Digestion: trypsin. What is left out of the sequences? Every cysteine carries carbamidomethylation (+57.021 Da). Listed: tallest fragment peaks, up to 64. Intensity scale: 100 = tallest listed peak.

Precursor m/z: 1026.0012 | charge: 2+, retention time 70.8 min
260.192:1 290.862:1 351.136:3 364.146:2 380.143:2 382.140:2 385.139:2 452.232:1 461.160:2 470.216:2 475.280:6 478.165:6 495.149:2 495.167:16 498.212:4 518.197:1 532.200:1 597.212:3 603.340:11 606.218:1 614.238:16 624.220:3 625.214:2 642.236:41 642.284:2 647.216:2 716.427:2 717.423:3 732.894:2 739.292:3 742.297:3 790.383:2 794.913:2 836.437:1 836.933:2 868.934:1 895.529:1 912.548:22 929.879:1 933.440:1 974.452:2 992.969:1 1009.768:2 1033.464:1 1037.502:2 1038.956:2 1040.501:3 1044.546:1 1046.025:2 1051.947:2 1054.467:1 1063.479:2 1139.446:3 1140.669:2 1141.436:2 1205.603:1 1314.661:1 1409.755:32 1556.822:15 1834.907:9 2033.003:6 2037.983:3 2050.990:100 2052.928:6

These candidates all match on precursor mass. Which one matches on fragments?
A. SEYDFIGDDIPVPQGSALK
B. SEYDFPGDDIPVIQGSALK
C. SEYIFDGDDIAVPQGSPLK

B; SEYDFPGDDIPVIQGSALK.

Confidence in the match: very high, 99%
Ion assignments: 260.192 -> y(2)+, 475.280 -> y(5)+, 603.340 -> y(6)+, 716.427 -> y(7)+, 912.548 -> y(9)+, 1140.669 -> y(11)+, 1409.755 -> y(14)+, 1556.822 -> y(15)+, 836.437 -> y(16)++, 1834.907 -> y(17)+, 380.143 -> b(3)+, 495.167 -> b(4)+, 642.236 -> b(5)+, 739.292 -> b(6)+, 1139.446 -> b(10)+, 895.529 -> y(9)-NH3+, 624.220 -> b(5)-H2O+, 614.238 -> a(5)+, 2050.990 -> prec+, 836.933 -> y(16)++ isotope